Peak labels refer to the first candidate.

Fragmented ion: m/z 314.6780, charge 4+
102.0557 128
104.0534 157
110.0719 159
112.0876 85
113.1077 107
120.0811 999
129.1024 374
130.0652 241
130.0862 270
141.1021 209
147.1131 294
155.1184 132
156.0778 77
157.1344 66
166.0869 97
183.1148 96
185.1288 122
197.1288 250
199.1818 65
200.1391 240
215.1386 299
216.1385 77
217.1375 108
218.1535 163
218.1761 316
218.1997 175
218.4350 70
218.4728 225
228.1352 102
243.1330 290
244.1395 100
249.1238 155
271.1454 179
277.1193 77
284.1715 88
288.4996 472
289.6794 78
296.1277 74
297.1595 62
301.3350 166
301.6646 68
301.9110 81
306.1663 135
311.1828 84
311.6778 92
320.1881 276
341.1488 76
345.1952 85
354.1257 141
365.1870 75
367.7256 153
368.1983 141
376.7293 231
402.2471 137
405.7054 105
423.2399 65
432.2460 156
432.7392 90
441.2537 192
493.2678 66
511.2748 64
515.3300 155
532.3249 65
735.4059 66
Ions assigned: 147.1131 = y1 +K, 284.1715 = y2 +H, 320.1881 = y5^2 +ARQ, 376.7293 = y6^2 +L, 441.2537 = y7^2 +E, 228.1352 = b2 +NL, 129.1024 = y1-18, 130.0862 = y1-17, 311.6778 = y5-17^2, 432.2460 = y7-18^2, 432.7392 = y7-17^2, 200.1391 = a2, 102.0557 = imm E, 110.0719 = imm H, 112.0876 = imm R-17, 120.0811 = imm F
Candidate peptides:
1. NLFELARQHK [99%]
PTMs: none | Molecular formula: C56H90N18O15 | Explained intensity: 37% | Backbone bonds with an ion: 6 of 9 | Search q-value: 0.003 | From protein: Vacuolar protein sorting-associated protein 4A (Vps4a, Q8VEJ9) | Location: 211-220 | Organism: Mus musculus | Neutral mass: 1254.683 Da | Order not fixed by the main ion series: N1-L2, A6-Q8

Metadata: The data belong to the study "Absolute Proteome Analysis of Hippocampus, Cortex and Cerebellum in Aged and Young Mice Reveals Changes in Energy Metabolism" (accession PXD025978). Organism(s): Mus musculus. The peptides come from proteins digested with trypsin. Instrument = Q Exactive HF; fragmentation = HCD.